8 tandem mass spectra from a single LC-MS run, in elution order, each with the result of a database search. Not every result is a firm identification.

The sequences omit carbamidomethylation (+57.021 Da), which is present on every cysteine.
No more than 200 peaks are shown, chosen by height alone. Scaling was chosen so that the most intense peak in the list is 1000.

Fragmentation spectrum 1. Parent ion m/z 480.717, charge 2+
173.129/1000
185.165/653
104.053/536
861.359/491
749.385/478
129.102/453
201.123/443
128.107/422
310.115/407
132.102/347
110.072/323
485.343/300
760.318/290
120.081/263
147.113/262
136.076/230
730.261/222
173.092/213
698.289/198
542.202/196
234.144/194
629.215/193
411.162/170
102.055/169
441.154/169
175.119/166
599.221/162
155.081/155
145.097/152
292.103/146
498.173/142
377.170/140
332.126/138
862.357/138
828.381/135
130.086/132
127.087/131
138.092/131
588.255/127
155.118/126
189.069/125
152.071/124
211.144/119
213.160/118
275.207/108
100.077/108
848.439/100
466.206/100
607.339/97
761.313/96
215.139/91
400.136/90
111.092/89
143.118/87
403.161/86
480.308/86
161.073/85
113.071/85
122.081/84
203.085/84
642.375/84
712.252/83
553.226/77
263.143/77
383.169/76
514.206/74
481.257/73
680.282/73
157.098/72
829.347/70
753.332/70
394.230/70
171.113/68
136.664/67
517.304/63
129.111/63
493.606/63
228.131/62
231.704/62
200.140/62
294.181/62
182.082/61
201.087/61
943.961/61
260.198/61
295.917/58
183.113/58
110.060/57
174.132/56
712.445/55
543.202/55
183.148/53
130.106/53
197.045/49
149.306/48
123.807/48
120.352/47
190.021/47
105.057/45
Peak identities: y1 +L at 132.102 | y2 +M at 263.143 | y5 +HMG at 588.255 | y7 +GD at 760.318 | y8 +T at 861.359 | b2 +VT at 201.123 | b7 at 698.289 | b8 +M at 829.347 | b2-H2O at 183.113 | b7-H2O at 680.282 | a2 at 173.129 | int. GDH at 310.115 | int. TGDH at 411.162 | int. GDHM at 441.154 | imm. M at 104.053 | imm. H at 110.072 | imm. M M+1 at 105.057 | a2 M+1 at 174.132 | y8 M+1 at 862.357
Potential peptides: {"VTGDHMGML": "good, 95%"}
Molecular formula: C39H65N11O13S2

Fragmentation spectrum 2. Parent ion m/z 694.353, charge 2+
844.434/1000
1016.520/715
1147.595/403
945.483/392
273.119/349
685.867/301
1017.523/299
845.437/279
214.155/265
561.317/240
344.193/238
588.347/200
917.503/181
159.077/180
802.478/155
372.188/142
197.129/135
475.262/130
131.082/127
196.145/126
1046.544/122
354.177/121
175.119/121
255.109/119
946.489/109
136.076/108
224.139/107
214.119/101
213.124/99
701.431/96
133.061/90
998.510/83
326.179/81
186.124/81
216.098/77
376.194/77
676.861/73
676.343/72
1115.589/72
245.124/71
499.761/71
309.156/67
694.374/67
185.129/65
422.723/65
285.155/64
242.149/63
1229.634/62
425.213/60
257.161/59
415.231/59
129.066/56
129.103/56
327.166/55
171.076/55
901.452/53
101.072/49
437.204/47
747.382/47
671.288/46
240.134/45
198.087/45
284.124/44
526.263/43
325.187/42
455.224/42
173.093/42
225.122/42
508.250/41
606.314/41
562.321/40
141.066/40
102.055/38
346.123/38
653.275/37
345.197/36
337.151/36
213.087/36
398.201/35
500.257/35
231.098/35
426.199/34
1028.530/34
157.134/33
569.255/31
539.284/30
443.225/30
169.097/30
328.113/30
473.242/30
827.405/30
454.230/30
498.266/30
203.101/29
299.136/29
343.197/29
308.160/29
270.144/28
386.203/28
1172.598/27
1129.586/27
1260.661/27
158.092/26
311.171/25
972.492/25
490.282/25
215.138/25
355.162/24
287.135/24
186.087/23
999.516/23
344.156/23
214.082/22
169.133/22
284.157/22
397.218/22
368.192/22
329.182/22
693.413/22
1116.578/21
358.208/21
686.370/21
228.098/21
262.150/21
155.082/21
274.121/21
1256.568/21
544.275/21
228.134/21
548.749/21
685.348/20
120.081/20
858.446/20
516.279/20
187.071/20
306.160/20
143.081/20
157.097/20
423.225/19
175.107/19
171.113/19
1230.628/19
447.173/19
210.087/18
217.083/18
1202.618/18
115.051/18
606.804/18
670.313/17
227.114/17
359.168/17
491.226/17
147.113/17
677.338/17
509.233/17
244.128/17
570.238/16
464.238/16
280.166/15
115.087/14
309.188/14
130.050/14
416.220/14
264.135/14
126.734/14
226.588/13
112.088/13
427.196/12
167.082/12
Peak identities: y1 +R at 175.119 | y2 +M at 306.160 | y4 +AL at 490.282 | y5 +A at 561.317 | y6 +D at 676.343 | y7 +A at 747.382 | y8 +P at 844.434 | y8^2 at 422.723 | y9 +T at 945.483 | y9^2 at 473.242 | y10 +A at 1016.520 | y11 +V at 1115.589 | y13 +GG at 1229.634 | b2 +SA at 159.077 | b3 +G at 216.098 | b4 +G at 273.119 | b5 +V at 372.188 | b6 +A at 443.225 | b7 +T at 544.275 | y1-NH3 at 158.092 | y9-H2O^2 at 464.238 | y10-H2O at 998.510 | y10-H2O^2 at 499.761 | y13-H2O^2 at 606.314 | y13-NH3^2 at 606.804 | b2-H2O at 141.066 | b3-H2O at 198.087 | b4-H2O at 255.109 | b5-H2O at 354.177 | b6-H2O at 425.213 | b7-H2O at 526.263 | a2 at 131.082 | a4 at 245.124 | a5 at 344.193 | a6 at 415.231 | a7 at 516.279 | prec-H2O^2 at 685.348 | int. AG-CO at 101.072 | int. GG at 115.051 | int. AA-CO at 115.087 | int. AG at 129.066 | int. GV-CO at 129.103 | int. AA at 143.081 | int. AT-H2O at 155.082 | int. GV at 157.097 | int. AL-CO at 157.134 | int. PA at 169.097 | int. VA at 171.113 | int. AT at 173.093 | int. AL at 185.129 | int. AGG at 186.087 | int. AD at 187.071 | int. GGV at 214.119 | int. GVA at 228.134 | int. ATP at 270.144 | int. PAD at 284.124 | int. AGGV at 285.155 | int. GVAT at 329.182 | int. PADA at 355.162 | int. PADAA at 426.199 | int. PADAAL at 539.284 | imm. R-NH3 at 112.088 | b4 M+1 at 274.121 | a5 M+1 at 345.197 | y8^2 M+1 at 423.225 | y5 M+1 at 562.321 | y8 M+1 at 845.437 | y9 M+1 at 946.489 | y10-H2O M+1 at 999.516 | y10 M+1 at 1017.523 | y13 M+1 at 1230.628
Potential peptides: {"SAGGVATPADAALMR": "firm, 99%"}
Molecular formula: C57H98N18O20S

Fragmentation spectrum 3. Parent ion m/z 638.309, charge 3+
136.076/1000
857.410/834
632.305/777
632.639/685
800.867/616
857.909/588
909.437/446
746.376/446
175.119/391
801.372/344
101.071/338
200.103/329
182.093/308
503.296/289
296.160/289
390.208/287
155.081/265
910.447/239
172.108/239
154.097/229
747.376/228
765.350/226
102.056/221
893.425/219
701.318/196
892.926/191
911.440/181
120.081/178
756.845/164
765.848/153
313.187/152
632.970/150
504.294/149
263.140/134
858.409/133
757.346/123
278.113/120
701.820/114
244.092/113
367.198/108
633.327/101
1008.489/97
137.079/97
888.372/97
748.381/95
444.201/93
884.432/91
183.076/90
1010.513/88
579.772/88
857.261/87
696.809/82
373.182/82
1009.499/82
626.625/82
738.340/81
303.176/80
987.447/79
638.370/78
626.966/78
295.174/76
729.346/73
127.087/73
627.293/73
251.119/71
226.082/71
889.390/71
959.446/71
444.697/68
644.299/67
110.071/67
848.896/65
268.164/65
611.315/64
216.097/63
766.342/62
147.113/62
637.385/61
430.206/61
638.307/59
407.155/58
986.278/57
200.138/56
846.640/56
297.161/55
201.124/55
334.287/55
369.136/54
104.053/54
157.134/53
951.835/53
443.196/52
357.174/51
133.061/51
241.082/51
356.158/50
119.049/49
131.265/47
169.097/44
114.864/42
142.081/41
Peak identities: y1 +R at 175.119 | y2 +Q at 303.176 | y3 +S at 390.208 | y4 +L at 503.296 | y6 +NE at 746.376 | y7 +Y at 909.437 | y10^2 +E[Cation:Na]QV at 644.299 | y11^2 +N at 701.318 | y12^2 +Q at 765.350 | y13^2 +A at 800.867 | y14^2 +L at 857.410 | y15^2 +A at 892.926 | b2 +QA at 200.103 | b3 +L at 313.187 | y3-NH3 at 373.182 | y6-NH3 at 729.346 | y12-NH3^2 at 756.845 | y14-NH3^2 at 848.896 | b2-H2O at 182.093 | b2-NH3 at 183.076 | b3-H2O at 295.174 | b3-NH3 at 296.160 | b4-NH3 at 367.198 | b8-NH3 at 888.372 | b9-NH3 at 987.447 | a1 at 101.071 | a2 at 172.108 | prec-H2O^3 at 632.305 | prec^3 at 638.307 | int. LS at 201.124 | int. SQ at 216.097 | int. NE-H2O at 226.082 | int. NE at 244.092 | int. VY at 263.140 | int. YN at 278.113 | int. NEL at 357.174 | int. YNE at 407.155 | imm. E at 102.056 | imm. Y at 136.076 | imm. Y M+1 at 137.079 | b3-NH3 M+1 at 297.161 | prec-H2O^3 M+1 at 632.639 | prec-H2O^3 M+2 at 632.970 | y11^2 M+1 at 701.820 | y6 M+1 at 747.376 | y6 M+2 at 748.381 | y12-NH3^2 M+1 at 757.346 | y12^2 M+1 at 765.848 | y13^2 M+1 at 801.372 | y14^2 M+1 at 857.909 | y14^2 M+2 at 858.409 | y15^2 M+1 at 893.425 | y7 M+1 at 910.447
Potential peptides: {"QALAQNEQVYNELSQR + a sodium ion in place of a proton (+21.982 Da) (site open)": "good, 90%"}

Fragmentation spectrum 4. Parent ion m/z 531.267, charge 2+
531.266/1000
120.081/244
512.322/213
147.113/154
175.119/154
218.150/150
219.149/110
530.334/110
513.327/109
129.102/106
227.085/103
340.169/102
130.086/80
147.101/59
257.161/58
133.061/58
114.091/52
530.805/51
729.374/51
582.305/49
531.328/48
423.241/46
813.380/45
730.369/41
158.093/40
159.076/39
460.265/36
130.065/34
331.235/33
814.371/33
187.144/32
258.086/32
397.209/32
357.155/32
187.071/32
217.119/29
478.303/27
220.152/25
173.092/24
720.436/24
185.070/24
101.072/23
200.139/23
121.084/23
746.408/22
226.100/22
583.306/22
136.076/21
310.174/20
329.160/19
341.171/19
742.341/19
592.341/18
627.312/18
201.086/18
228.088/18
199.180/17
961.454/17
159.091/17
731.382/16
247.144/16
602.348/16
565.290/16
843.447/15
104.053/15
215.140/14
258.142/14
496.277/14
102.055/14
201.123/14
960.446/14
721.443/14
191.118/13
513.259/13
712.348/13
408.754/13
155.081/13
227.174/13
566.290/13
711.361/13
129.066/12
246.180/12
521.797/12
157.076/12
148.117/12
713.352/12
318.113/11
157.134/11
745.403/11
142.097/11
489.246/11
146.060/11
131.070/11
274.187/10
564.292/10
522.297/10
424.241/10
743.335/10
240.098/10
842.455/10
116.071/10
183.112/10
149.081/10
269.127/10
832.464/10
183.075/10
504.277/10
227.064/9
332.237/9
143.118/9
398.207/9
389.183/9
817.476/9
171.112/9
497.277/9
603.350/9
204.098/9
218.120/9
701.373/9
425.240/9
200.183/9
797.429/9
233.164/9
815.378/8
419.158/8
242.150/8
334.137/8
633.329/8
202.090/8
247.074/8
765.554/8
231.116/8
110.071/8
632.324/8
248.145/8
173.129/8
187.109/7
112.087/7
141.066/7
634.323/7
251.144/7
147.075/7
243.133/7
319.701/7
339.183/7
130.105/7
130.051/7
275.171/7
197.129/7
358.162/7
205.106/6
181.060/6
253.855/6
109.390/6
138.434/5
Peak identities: y1 +K at 147.113 | y2 +Y at 310.174 | y3 +S at 397.209 | y4 +V at 496.277 | y5 +M at 627.312 | y6 +D at 742.341 | y7 +A at 813.380 | y8 +F at 960.446 | b2 +VF at 247.144 | y1-H2O at 129.102 | y1-NH3 at 130.086 | a2 at 219.149 | int. ADM at 318.113 | int. FAD at 334.137 | imm. M at 104.053 | imm. F at 120.081 | imm. Y at 136.076 | imm. F M+1 at 121.084 | y1 M+1 at 148.117 | a2 M+1 at 220.152 | y4 M+1 at 497.277 | y8 M+1 at 961.454
Potential peptides: {"VFADMVSYK as its M+2 isotope": "firm, 99%"}
Molecular formula: C49H74N10O14S

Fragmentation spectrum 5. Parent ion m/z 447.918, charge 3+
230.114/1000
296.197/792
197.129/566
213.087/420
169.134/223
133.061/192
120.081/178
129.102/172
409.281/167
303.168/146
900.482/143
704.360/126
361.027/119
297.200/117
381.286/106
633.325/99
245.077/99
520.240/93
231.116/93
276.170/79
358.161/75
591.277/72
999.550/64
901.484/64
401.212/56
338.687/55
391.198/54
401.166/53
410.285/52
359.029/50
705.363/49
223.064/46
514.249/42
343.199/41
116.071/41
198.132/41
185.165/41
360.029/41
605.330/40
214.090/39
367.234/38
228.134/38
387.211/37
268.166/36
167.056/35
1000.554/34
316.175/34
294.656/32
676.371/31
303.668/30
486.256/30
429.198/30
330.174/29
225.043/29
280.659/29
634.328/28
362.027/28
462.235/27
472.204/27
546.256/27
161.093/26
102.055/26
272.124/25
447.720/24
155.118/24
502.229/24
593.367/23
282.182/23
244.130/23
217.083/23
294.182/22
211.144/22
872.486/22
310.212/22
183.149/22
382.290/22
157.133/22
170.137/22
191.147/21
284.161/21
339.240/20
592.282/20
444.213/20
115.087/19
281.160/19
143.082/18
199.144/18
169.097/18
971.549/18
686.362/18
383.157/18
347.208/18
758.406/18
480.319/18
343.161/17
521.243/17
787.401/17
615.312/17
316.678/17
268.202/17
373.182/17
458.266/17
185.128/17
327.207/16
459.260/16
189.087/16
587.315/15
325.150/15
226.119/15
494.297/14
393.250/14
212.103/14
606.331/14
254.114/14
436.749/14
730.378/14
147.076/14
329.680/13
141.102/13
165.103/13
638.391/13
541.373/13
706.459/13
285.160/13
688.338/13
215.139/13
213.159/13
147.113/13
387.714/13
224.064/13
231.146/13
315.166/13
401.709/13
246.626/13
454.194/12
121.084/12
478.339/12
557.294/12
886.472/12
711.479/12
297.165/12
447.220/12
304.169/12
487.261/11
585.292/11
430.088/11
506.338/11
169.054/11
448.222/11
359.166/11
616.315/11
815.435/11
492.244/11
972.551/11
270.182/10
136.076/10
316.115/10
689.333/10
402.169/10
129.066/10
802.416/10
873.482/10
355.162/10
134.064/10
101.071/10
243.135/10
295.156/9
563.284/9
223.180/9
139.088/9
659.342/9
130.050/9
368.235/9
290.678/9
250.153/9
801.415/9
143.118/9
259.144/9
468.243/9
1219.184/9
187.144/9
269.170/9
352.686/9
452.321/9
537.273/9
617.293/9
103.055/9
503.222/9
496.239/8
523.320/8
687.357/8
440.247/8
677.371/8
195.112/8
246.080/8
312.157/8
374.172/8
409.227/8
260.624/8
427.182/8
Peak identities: y1 +N at 133.061 | y2 +P at 230.114 | y3 +I at 343.199 | y6 +PVV at 638.391 | b2 +FK at 276.170 | b3 +D at 391.198 | b4 +E at 520.240 | b4^2 at 260.624 | b5 +I at 633.325 | b6 +A at 704.360 | b6^2 at 352.686 | b7 +P at 801.415 | b7^2 at 401.212 | b8 +V at 900.482 | b9 +V at 999.550 | y2-H2O at 212.103 | y2-NH3 at 213.087 | b2-NH3 at 259.144 | b3-NH3 at 374.172 | b4-H2O at 502.229 | b5-H2O at 615.312 | a4 at 492.244 | a5 at 605.330 | a6 at 676.371 | a8 at 872.486 | int. APV at 268.166 | int. IAP at 282.182 | int. PVV at 296.197 | int. VIP at 310.212 | int. DEI at 358.161 | int. APVV at 367.234 | int. PVVI at 409.281 | int. DEIA at 429.198 | int. KDEI at 486.256 | imm. E at 102.055 | imm. F at 120.081 | imm. F M+1 at 121.084 | y1 M+1 at 134.064 | y2-NH3 M+1 at 214.090 | y2 M+1 at 231.116 | int. APV M+1 at 269.170 | int. PVV M+1 at 297.200 | int. DEI M+1 at 359.166 | int. APVV M+1 at 368.235 | int. PVVI M+1 at 410.285 | int. KDEI M+1 at 487.261 | b4 M+1 at 521.243 | a5 M+1 at 606.331 | b5-H2O M+1 at 616.315 | b5 M+1 at 634.328 | a6 M+1 at 677.371 | b6 M+1 at 705.363 | a8 M+1 at 873.482 | b8 M+1 at 901.484 | b9 M+1 at 1000.554
Potential peptides: {"FKDEIAPVVIPN": "firm, 99%"}
Molecular formula: C63H100N14O18

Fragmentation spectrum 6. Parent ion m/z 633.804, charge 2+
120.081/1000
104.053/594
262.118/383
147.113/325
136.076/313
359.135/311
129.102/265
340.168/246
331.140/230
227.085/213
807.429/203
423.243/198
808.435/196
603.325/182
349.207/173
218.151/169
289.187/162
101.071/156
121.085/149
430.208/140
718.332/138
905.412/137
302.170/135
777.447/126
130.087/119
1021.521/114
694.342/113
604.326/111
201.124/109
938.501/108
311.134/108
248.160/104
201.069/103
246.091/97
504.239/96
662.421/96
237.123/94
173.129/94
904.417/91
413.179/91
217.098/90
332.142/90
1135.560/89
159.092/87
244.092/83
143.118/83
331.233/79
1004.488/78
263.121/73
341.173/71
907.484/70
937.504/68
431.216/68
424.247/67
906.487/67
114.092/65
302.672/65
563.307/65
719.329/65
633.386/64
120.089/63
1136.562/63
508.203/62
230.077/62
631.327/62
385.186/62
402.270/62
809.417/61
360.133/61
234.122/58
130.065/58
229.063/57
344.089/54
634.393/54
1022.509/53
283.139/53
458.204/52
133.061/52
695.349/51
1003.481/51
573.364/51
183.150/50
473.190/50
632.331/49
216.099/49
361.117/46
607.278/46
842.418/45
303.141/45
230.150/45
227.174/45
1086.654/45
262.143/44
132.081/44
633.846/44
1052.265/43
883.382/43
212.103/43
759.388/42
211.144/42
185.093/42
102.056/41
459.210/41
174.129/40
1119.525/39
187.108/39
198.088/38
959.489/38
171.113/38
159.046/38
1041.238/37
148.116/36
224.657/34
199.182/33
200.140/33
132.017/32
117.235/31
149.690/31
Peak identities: y1 +K at 147.113 | y2 +A at 218.151 | y3 +A at 289.187 | y4 +L at 402.270 | y6 +LF at 662.421 | y7 +D at 777.447 | y8 +E at 906.487 | y9 +D at 1021.521 | y10 +N at 1135.560 | b2 +MN at 246.091 | b3 +D at 361.117 | y1-H2O at 129.102 | y1-NH3 at 130.087 | y2-H2O at 200.140 | y2-NH3 at 201.124 | y9-NH3 at 1004.488 | b2-NH3 at 229.063 | b3-NH3 at 344.089 | int. DEDL at 473.190 | imm. E at 102.056 | imm. M at 104.053 | imm. F at 120.081 | imm. F M+1 at 121.085 | y1 M+1 at 148.116 | y8 M+1 at 907.484 | y10 M+1 at 1136.562
Potential peptides: {"MNDEDLFLAAK": "firm, 99%"}
Molecular formula: C55H87N13O19S

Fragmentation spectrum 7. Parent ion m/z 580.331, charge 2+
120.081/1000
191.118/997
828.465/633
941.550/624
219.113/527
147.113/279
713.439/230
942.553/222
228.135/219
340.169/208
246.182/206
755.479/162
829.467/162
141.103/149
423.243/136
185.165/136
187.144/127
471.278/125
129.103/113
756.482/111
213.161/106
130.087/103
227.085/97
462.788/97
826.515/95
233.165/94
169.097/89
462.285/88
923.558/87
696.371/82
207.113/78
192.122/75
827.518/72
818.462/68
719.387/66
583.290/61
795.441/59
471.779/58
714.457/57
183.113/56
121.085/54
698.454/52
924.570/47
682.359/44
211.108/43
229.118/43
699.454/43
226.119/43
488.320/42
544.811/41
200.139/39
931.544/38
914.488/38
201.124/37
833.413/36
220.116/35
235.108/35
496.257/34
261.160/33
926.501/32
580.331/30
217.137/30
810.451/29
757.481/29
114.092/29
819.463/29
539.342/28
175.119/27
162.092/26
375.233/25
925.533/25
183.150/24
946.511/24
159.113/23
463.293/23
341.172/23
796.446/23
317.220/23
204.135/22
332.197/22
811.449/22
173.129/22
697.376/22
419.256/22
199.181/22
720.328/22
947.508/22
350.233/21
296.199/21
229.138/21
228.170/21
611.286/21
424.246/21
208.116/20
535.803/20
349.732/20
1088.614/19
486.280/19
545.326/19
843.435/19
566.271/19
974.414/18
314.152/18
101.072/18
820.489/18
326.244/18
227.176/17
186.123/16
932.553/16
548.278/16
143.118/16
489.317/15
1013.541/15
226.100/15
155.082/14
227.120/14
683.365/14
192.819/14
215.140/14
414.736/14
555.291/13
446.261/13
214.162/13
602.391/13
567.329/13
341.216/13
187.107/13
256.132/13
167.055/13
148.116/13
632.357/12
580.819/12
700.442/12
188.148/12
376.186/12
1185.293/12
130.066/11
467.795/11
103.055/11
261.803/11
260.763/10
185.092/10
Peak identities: y1 +K at 147.113 | y3 +GL at 317.220 | y4 +E at 446.261 | y5 +V at 545.326 | y6 +S at 632.357 | y7 +S at 719.387 | y8 +V at 818.462 | y9 +I at 931.544 | b2 +LN[Deamidated] at 229.118 | b8 at 843.435 | b10 +GL at 1013.541 | y1-H2O at 129.103 | y1-NH3 at 130.087 | b2-H2O at 211.108 | a2 at 201.124 | prec^2 at 580.331 | y1 M+1 at 148.116 | y8 M+1 at 819.463 | y9 M+1 at 932.553
Potential peptides: {"LN[Deamidated]IVSSVEGLK": "fair, 70%"}

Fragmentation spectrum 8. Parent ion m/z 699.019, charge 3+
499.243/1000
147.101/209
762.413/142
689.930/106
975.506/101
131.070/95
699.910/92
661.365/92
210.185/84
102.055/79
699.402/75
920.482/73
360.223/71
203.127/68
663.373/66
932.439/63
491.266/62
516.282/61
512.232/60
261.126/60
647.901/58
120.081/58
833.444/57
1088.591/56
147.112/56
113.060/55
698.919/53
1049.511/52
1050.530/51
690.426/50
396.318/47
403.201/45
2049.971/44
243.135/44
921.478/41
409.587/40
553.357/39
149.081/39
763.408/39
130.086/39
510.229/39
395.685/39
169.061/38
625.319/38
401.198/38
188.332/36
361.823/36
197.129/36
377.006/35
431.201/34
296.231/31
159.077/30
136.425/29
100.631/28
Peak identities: y1 +K at 147.112 | y3 +NV at 360.223 | y4 +M at 491.266 | y6 +GI at 661.365 | y7 +T at 762.413 | y8 +A at 833.444 | y9 +S at 920.482 | y10 +E at 1049.511 | b9 at 932.439 | y1-NH3 at 130.086 | b2-H2O at 169.061 | b5-H2O at 512.232 | b6-H2O at 625.319 | a1 at 102.055 | a2 at 159.077 | int. GETL at 401.198 | int. LM[Oxidation]AA at 403.201 | y9 M+1 at 921.478
Potential peptides: {"EGETLLM[Oxidation]AAIESATGIMNVK as its M+1 isotope": "good, 90%"}
Molecular formula: C88H152N22O32S2

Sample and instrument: Protein digestion was performed with trypsin. The measurements used Q Exactive HF as the mass spectrometer and HCD for fragmentation.